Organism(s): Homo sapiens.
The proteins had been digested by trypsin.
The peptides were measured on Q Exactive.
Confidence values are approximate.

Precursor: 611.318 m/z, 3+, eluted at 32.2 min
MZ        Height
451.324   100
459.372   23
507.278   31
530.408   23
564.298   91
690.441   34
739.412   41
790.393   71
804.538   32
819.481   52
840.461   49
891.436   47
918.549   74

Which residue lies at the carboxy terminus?
K (lysine).

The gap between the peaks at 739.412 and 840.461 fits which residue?
Here the gap is 101.049, a match for threonine (T) with its residue mass of 101.048.

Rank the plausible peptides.
1. (tmtpro)-SDGPETTTQC(cam)K(tmtpro) - confident

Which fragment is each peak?
451.324 = y1, 507.278 = b2, 564.298 = b3, 739.412 = y3, 790.393 = b5, 840.461 = y4, 891.436 = b6

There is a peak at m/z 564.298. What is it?
The peak at m/z 564.298 is assigned to b3, which represents the first 3 residues (SDG), charge 1+.

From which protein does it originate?
Nucleolar protein 8 (NOL8, Q76FK4), residues 508 to 518.